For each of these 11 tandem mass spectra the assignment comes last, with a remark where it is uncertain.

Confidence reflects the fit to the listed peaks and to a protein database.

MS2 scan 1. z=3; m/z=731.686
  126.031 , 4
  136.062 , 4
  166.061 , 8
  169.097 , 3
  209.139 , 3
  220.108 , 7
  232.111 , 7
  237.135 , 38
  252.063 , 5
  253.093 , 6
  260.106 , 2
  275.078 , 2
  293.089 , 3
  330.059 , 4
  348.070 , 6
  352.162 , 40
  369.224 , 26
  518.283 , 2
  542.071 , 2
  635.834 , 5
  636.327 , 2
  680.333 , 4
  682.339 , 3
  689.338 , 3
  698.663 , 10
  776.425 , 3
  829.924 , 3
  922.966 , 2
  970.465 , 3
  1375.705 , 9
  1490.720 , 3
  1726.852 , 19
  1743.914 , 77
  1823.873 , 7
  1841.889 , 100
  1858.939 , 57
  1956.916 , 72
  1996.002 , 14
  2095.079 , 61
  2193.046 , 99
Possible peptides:
- VHDPTTTSRPVSGPPQS[Phospho]PPR - 0.65
- VHDPTTTSRPVS[Phospho]GPPQSPPR - 0.20
The doubt is over which residue is modified.
Organism: Exaiptasia diaphana
Ions assigned (first sequence):
  126.031 , 4 unassigned
  136.062 , 4 unassigned
  166.061 , 8 unassigned
  169.097 , 3 unassigned
  209.139 , 3 a2
  220.108 , 7 unassigned
  232.111 , 7 unassigned
  237.135 , 38 b2
  252.063 , 5 unassigned
  253.093 , 6 internal HD
  260.106 , 2 unassigned
  275.078 , 2 unassigned
  293.089 , 3 unassigned
  330.059 , 4 unassigned
  348.070 , 6 unassigned
  352.162 , 40 b3
  369.224 , 26 y3
  518.283 , 2 unassigned
  542.071 , 2 unassigned
  635.834 , 5 unassigned
  636.327 , 2 unassigned
  680.333 , 4 unassigned
  682.339 , 3 unassigned
  689.338 , 3 unassigned
  698.663 , 10 y19+++
  776.425 , 3 unassigned
  829.924 , 3 unassigned
  922.966 , 2 unassigned
  970.465 , 3 unassigned
  1375.705 , 9 unassigned
  1490.720 , 3 unassigned
  1726.852 , 19 b17-H3PO4
  1743.914 , 77 y17-H3PO4
  1823.873 , 7 unassigned
  1841.889 , 100 y17
  1858.939 , 57 y18-H3PO4
  1956.916 , 72 y18
  1996.002 , 14 y19-H3PO4
  2095.079 , 61 unassigned
  2193.046 , 99 precursor

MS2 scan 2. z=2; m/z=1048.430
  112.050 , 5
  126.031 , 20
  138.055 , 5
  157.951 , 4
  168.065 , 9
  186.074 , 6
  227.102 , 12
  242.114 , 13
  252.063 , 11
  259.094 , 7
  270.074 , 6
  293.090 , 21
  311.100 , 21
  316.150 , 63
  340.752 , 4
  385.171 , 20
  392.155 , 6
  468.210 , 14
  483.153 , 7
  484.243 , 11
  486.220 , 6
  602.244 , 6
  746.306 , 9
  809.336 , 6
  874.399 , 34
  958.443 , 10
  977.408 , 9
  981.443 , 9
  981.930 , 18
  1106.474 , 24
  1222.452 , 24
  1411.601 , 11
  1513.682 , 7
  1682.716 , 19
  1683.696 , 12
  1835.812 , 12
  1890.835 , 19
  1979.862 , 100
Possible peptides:
- SGPLEM[Oxidation]DKPPGDGNTTS[Phospho]PEA - 0.85
Modified residues: oxidation on M6 and phosphorylation on S17; Bond coverage: 7 of 19
Ions assigned:
  112.050 , 5 unassigned
  126.031 , 20 unassigned
  138.055 , 5 unassigned
  157.951 , 4 unassigned
  168.065 , 9 unassigned
  186.074 , 6 unassigned
  227.102 , 12 unassigned
  242.114 , 13 b3
  252.063 , 11 unassigned
  259.094 , 7 unassigned
  270.074 , 6 unassigned
  293.090 , 21 unassigned
  311.100 , 21 unassigned
  316.150 , 63 y3
  340.752 , 4 unassigned
  385.171 , 20 y4-H3PO4
  392.155 , 6 unassigned
  468.210 , 14 unassigned
  483.153 , 7 y4
  484.243 , 11 b5
  486.220 , 6 y5-H3PO4
  602.244 , 6 unassigned
  746.306 , 9 b7
  809.336 , 6 unassigned
  874.399 , 34 b8
  958.443 , 10 unassigned
  977.408 , 9 unassigned
  981.443 , 9 unassigned
  981.930 , 18 unassigned
  1106.474 , 24 unassigned
  1222.452 , 24 y12
  1411.601 , 11 b14
  1513.682 , 7 unassigned
  1682.716 , 19 b17-H3PO4
  1683.696 , 12 unassigned
  1835.812 , 12 unassigned
  1890.835 , 19 unassigned
  1979.862 , 100 unassigned

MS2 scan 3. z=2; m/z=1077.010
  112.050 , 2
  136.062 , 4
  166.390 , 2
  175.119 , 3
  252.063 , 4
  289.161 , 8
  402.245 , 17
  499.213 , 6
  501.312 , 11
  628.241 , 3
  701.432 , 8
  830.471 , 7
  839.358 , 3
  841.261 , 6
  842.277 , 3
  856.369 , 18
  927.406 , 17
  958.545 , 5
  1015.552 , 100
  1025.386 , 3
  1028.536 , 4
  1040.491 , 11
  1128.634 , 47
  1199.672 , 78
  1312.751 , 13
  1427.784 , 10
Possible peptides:
- ATES[Phospho]QEDIAIGQESIVLNR - 0.75
- AT[Phospho]ESQEDIAIGQESIVLNR - 0.25
The doubt is over which residue is modified.
Organism: Exaiptasia diaphana
Ions assigned (first sequence):
  112.050 , 2 unassigned
  136.062 , 4 unassigned
  166.390 , 2 unassigned
  175.119 , 3 y1
  252.063 , 4 unassigned
  289.161 , 8 y2
  402.245 , 17 y3
  499.213 , 6 b5-H3PO4
  501.312 , 11 y4
  628.241 , 3 unassigned
  701.432 , 8 y6
  830.471 , 7 y7
  839.358 , 3 unassigned
  841.261 , 6 b7
  842.277 , 3 unassigned
  856.369 , 18 b8-H3PO4
  927.406 , 17 b9-H3PO4
  958.545 , 5 unassigned
  1015.552 , 100 y9
  1025.386 , 3 b9
  1028.536 , 4 unassigned
  1040.491 , 11 b10-H3PO4
  1128.634 , 47 y10
  1199.672 , 78 y11
  1312.751 , 13 y12
  1427.784 , 10 y13

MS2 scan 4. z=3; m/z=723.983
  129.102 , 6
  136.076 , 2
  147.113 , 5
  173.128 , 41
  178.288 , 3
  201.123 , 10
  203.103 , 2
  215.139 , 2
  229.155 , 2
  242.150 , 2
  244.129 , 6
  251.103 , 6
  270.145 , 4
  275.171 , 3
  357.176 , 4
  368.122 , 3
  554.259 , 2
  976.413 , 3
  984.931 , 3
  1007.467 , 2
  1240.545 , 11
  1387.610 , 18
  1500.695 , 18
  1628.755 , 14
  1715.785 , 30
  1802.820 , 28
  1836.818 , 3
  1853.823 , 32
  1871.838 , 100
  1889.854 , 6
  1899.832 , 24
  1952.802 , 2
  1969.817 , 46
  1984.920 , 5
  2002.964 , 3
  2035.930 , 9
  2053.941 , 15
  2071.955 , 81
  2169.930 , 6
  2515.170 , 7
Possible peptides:
- SIS[Phospho]SSQLFGERDDETYGAK - 0.65
- S[Phospho]ISSSQLFGERDDETYGAK - 0.25
- SISS[Phospho]SQLFGERDDETYGAK - 0.05
The doubt is over which residue is modified.
Organism: Exaiptasia diaphana
Ions assigned (first sequence):
  129.102 , 6 y1-H2O
  136.076 , 2 immonium Y
  147.113 , 5 y1
  173.128 , 41 a2
  178.288 , 3 unassigned
  201.123 , 10 b2
  203.103 , 2 unassigned
  215.139 , 2 unassigned
  229.155 , 2 unassigned
  242.150 , 2 internal QL
  244.129 , 6 unassigned
  251.103 , 6 unassigned
  270.145 , 4 y5++
  275.171 , 3 y3
  357.176 , 4 b4-H3PO4
  368.122 , 3 b3
  554.259 , 2 unassigned
  976.413 , 3 y17-H2O++
  984.931 , 3 unassigned
  1007.467 , 2 unassigned
  1240.545 , 11 y11
  1387.610 , 18 unassigned
  1500.695 , 18 y13
  1628.755 , 14 y14
  1715.785 , 30 y15
  1802.820 , 28 y16
  1836.818 , 3 unassigned
  1853.823 , 32 unassigned
  1871.838 , 100 y17-H3PO4
  1889.854 , 6 unassigned
  1899.832 , 24 unassigned
  1952.802 , 2 b17
  1969.817 , 46 y17
  1984.920 , 5 y18-H3PO4
  2002.964 , 3 unassigned
  2035.930 , 9 unassigned
  2053.941 , 15 unassigned
  2071.955 , 81 unassigned
  2169.930 , 6 precursor
  2515.170 , 7 unassigned

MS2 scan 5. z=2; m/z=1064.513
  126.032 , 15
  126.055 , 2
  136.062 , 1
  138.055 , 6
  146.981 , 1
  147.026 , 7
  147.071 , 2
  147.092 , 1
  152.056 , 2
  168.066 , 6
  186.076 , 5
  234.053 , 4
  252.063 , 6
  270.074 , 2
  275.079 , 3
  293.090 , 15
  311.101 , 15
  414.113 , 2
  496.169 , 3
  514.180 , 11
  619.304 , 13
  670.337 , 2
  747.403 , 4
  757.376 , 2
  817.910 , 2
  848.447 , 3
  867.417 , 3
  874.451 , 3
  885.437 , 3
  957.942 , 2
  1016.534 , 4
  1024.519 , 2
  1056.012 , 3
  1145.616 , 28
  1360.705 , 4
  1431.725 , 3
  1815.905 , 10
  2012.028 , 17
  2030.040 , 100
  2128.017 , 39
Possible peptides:
- T[Phospho]LSLSDASQPSLTKPSNSSK - 0.30
- TLSLS[Phospho]DASQPSLTKPSNSSK - 0.30
- TLS[Phospho]LSDASQPSLTKPSNSSK - 0.25
The doubt is over which residue is modified.
Organism: Exaiptasia diaphana
Ions assigned (first sequence):
  126.032 , 15 unassigned
  126.055 , 2 unassigned
  136.062 , 1 unassigned
  138.055 , 6 unassigned
  146.981 , 1 unassigned
  147.026 , 7 unassigned
  147.071 , 2 unassigned
  147.092 , 1 unassigned
  152.056 , 2 unassigned
  168.066 , 6 unassigned
  186.076 , 5 unassigned
  234.053 , 4 unassigned
  252.063 , 6 unassigned
  270.074 , 2 unassigned
  275.079 , 3 unassigned
  293.090 , 15 unassigned
  311.101 , 15 unassigned
  414.113 , 2 unassigned
  496.169 , 3 unassigned
  514.180 , 11 unassigned
  619.304 , 13 y6
  670.337 , 2 b7-H3PO4
  747.403 , 4 y7
  757.376 , 2 b8-H3PO4
  817.910 , 2 unassigned
  848.447 , 3 y8
  867.417 , 3 unassigned
  874.451 , 3 unassigned
  885.437 , 3 b9-H3PO4
  957.942 , 2 unassigned
  1016.534 , 4 unassigned
  1024.519 , 2 unassigned
  1056.012 , 3 unassigned
  1145.616 , 28 y11
  1360.705 , 4 y13
  1431.725 , 3 unassigned
  1815.905 , 10 y18-H2O
  2012.028 , 17 unassigned
  2030.040 , 100 unassigned
  2128.017 , 39 precursor

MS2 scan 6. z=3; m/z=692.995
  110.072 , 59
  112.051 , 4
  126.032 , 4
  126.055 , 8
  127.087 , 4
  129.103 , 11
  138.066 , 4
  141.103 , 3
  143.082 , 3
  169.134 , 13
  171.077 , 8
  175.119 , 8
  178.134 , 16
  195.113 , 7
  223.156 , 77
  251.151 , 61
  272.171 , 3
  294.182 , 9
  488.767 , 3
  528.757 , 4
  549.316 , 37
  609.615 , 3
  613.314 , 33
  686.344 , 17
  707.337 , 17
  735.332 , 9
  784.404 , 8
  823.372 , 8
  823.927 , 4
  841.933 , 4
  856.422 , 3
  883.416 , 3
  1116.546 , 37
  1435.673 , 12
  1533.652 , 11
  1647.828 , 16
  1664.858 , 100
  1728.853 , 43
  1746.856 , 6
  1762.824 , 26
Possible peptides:
- HLPPVPSNDSRPS[Phospho]PPM[Oxidation]PR - 0.40
- HLPPVPS[Phospho]NDSRPSPPM[Oxidation]PR - 0.30
- HLPPVPSNDS[Phospho]RPSPPM[Oxidation]PR - 0.20
The doubt is over which residue is modified.
Ions assigned (first sequence):
  110.072 , 59 immonium H
  112.051 , 4 unassigned
  126.032 , 4 unassigned
  126.055 , 8 unassigned
  127.087 , 4 unassigned
  129.103 , 11 unassigned
  138.066 , 4 unassigned
  141.103 , 3 unassigned
  143.082 , 3 unassigned
  169.134 , 13 unassigned
  171.077 , 8 unassigned
  175.119 , 8 y1
  178.134 , 16 unassigned
  195.113 , 7 internal PP
  223.156 , 77 a2
  251.151 , 61 b2
  272.171 , 3 y2
  294.182 , 9 internal PPV
  488.767 , 3 unassigned
  528.757 , 4 unassigned
  549.316 , 37 y5-CH4SO
  609.615 , 3 y16+++
  613.314 , 33 y5
  686.344 , 17 unassigned
  707.337 , 17 unassigned
  735.332 , 9 unassigned
  784.404 , 8 unassigned
  823.372 , 8 unassigned
  823.927 , 4 unassigned
  841.933 , 4 unassigned
  856.422 , 3 unassigned
  883.416 , 3 unassigned
  1116.546 , 37 unassigned
  1435.673 , 12 y13-H3PO4
  1533.652 , 11 y13
  1647.828 , 16 unassigned
  1664.858 , 100 unassigned
  1728.853 , 43 y16-H3PO4
  1746.856 , 6 unassigned
  1762.824 , 26 y16-CH4SO

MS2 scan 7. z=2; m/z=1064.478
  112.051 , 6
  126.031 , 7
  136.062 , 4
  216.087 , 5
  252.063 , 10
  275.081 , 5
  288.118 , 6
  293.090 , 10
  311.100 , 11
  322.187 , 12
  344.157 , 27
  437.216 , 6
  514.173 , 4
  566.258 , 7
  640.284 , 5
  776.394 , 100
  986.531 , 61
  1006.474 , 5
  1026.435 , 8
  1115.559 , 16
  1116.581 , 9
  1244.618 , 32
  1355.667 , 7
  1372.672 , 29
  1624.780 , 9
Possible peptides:
- TGETS[Phospho]SIQEEPIPLEDFR - 0.50
- TGET[Phospho]SSIQEEPIPLEDFR - 0.25
- TGETSS[Phospho]IQEEPIPLEDFR - 0.20
The doubt is over which residue is modified.
Ions assigned (first sequence):
  112.051 , 6 unassigned
  126.031 , 7 unassigned
  136.062 , 4 unassigned
  216.087 , 5 unassigned
  252.063 , 10 unassigned
  275.081 , 5 unassigned
  288.118 , 6 b3
  293.090 , 10 unassigned
  311.100 , 11 unassigned
  322.187 , 12 y2
  344.157 , 27 unassigned
  437.216 , 6 y3
  514.173 , 4 unassigned
  566.258 , 7 y4
  640.284 , 5 unassigned
  776.394 , 100 y6
  986.531 , 61 y8
  1006.474 , 5 unassigned
  1026.435 , 8 unassigned
  1115.559 , 16 unassigned
  1116.581 , 9 unassigned
  1244.618 , 32 y10
  1355.667 , 7 unassigned
  1372.672 , 29 y11
  1624.780 , 9 unassigned

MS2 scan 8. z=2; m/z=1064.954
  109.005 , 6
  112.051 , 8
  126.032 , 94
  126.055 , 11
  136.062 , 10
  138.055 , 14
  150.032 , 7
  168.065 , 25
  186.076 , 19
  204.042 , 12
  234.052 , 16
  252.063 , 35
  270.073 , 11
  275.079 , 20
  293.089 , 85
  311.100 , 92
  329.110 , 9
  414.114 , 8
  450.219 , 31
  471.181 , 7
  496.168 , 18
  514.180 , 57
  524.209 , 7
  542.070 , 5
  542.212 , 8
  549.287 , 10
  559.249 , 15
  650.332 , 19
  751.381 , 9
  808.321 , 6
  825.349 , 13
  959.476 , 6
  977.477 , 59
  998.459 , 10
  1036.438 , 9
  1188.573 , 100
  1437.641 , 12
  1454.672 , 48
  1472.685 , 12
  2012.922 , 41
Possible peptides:
- STGNQAS[Phospho]SQPNPETTVSTDK - 0.50
- STGNQASS[Phospho]QPNPETTVSTDK - 0.40
The doubt is over which residue is modified.
Organism: Exaiptasia diaphana
Ions assigned (first sequence):
  109.005 , 6 unassigned
  112.051 , 8 unassigned
  126.032 , 94 unassigned
  126.055 , 11 unassigned
  136.062 , 10 unassigned
  138.055 , 14 unassigned
  150.032 , 7 unassigned
  168.065 , 25 unassigned
  186.076 , 19 unassigned
  204.042 , 12 unassigned
  234.052 , 16 unassigned
  252.063 , 35 unassigned
  270.073 , 11 unassigned
  275.079 , 20 unassigned
  293.089 , 85 unassigned
  311.100 , 92 unassigned
  329.110 , 9 unassigned
  414.114 , 8 unassigned
  450.219 , 31 y4
  471.181 , 7 b5-NH3
  496.168 , 18 unassigned
  514.180 , 57 unassigned
  524.209 , 7 unassigned
  542.070 , 5 unassigned
  542.212 , 8 unassigned
  549.287 , 10 y5
  559.249 , 15 b6
  650.332 , 19 y6
  751.381 , 9 y7
  808.321 , 6 unassigned
  825.349 , 13 unassigned
  959.476 , 6 unassigned
  977.477 , 59 y9
  998.459 , 10 unassigned
  1036.438 , 9 unassigned
  1188.573 , 100 y11
  1437.641 , 12 unassigned
  1454.672 , 48 unassigned
  1472.685 , 12 y14-H3PO4
  2012.922 , 41 unassigned

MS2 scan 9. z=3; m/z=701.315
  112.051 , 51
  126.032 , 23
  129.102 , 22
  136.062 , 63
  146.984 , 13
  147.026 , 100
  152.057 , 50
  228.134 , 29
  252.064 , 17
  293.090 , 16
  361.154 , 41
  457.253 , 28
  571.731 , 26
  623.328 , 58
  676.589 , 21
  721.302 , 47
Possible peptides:
- LNTAGSSSKS[Phospho]PTGIPS[Phospho]PGQR - 0.30
- LNTAGS[Phospho]SSKSPTGIPS[Phospho]PGQR - 0.05
- LNT[Phospho]AGSSSKSPTGIPS[Phospho]PGQR - 0.05
- LNTAGSSS[Phospho]KSPTGIPS[Phospho]PGQR - 0.05
The doubt is over which residue is modified.
Ions assigned (first sequence):
  112.051 , 51 unassigned
  126.032 , 23 unassigned
  129.102 , 22 unassigned
  136.062 , 63 unassigned
  146.984 , 13 unassigned
  147.026 , 100 unassigned
  152.057 , 50 unassigned
  228.134 , 29 b2
  252.064 , 17 unassigned
  293.090 , 16 unassigned
  361.154 , 41 y6++
  457.253 , 28 y4
  571.731 , 26 unassigned
  623.328 , 58 y6-H3PO4
  676.589 , 21 unassigned
  721.302 , 47 y6

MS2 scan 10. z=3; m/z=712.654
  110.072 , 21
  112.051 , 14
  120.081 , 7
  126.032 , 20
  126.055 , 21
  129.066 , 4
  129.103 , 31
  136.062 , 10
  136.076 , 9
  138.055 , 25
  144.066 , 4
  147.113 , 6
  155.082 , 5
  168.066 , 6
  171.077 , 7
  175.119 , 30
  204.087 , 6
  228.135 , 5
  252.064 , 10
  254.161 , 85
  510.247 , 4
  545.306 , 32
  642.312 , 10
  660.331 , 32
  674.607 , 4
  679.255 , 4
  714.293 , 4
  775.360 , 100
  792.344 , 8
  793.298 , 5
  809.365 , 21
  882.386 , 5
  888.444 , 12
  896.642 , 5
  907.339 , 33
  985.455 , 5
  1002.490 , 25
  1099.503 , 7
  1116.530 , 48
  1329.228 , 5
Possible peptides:
- RPS[Phospho]SGNNNLNNIDDEQLR - 0.50
- RPSS[Phospho]GNNNLNNIDDEQLR - 0.50
The doubt is over which residue is modified.
Ions assigned (first sequence):
  110.072 , 21 unassigned
  112.051 , 14 unassigned
  120.081 , 7 unassigned
  126.032 , 20 unassigned
  126.055 , 21 unassigned
  129.066 , 4 unassigned
  129.103 , 31 unassigned
  136.062 , 10 unassigned
  136.076 , 9 unassigned
  138.055 , 25 unassigned
  144.066 , 4 unassigned
  147.113 , 6 unassigned
  155.082 , 5 unassigned
  168.066 , 6 unassigned
  171.077 , 7 unassigned
  175.119 , 30 y1
  204.087 , 6 unassigned
  228.135 , 5 internal NL
  252.064 , 10 unassigned
  254.161 , 85 b2
  510.247 , 4 unassigned
  545.306 , 32 y4
  642.312 , 10 unassigned
  660.331 , 32 y5
  674.607 , 4 unassigned
  679.255 , 4 b6
  714.293 , 4 unassigned
  775.360 , 100 y6
  792.344 , 8 unassigned
  793.298 , 5 b7
  809.365 , 21 b8-H3PO4
  882.386 , 5 unassigned
  888.444 , 12 y7
  896.642 , 5 unassigned
  907.339 , 33 b8
  985.455 , 5 y8-NH3
  1002.490 , 25 y8
  1099.503 , 7 y9-NH3
  1116.530 , 48 y9
  1329.228 , 5 unassigned

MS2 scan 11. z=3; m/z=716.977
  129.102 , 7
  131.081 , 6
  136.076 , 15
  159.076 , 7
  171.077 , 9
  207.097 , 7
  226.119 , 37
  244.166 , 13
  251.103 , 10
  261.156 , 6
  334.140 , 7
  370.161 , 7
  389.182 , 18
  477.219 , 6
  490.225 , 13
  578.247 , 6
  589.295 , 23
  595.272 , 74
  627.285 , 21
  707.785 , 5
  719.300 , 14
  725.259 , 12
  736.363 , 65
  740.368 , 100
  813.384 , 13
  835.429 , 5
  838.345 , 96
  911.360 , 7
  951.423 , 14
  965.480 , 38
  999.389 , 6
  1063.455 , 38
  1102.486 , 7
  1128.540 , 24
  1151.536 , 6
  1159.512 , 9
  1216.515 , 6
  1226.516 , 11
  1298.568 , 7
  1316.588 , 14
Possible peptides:
- S[Phospho]GSRLSNESSDNVFVNDNK - 0.35
- SGSRLS[Phospho]NESSDNVFVNDNK - 0.30
- SGS[Phospho]RLSNESSDNVFVNDNK - 0.25
The doubt is over which residue is modified.
Ions assigned (first sequence):
  129.102 , 7 y1-H2O
  131.081 , 6 y2++
  136.076 , 15 unassigned
  159.076 , 7 unassigned
  171.077 , 9 unassigned
  207.097 , 7 unassigned
  226.119 , 37 unassigned
  244.166 , 13 unassigned
  251.103 , 10 unassigned
  261.156 , 6 y2
  334.140 , 7 unassigned
  370.161 , 7 unassigned
  389.182 , 18 unassigned
  477.219 , 6 unassigned
  490.225 , 13 y4
  578.247 , 6 unassigned
  589.295 , 23 y5
  595.272 , 74 unassigned
  627.285 , 21 unassigned
  707.785 , 5 unassigned
  719.300 , 14 unassigned
  725.259 , 12 unassigned
  736.363 , 65 y6
  740.368 , 100 unassigned
  813.384 , 13 b8-H3PO4
  835.429 , 5 y7
  838.345 , 96 unassigned
  911.360 , 7 b8
  951.423 , 14 unassigned
  965.480 , 38 unassigned
  999.389 , 6 unassigned
  1063.455 , 38 unassigned
  1102.486 , 7 b11-H3PO4
  1128.540 , 24 unassigned
  1151.536 , 6 y10
  1159.512 , 9 unassigned
  1216.515 , 6 b12-H3PO4
  1226.516 , 11 unassigned
  1298.568 , 7 unassigned
  1316.588 , 14 unassigned

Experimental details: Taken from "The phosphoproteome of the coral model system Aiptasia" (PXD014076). The sample was taken from Exaiptasia diaphana. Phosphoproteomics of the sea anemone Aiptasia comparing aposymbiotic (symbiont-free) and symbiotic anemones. Proteolytic enzyme: trypsin. Fragment m/z values are singly charged equivalents where a charge could be assigned, and as recorded otherwise.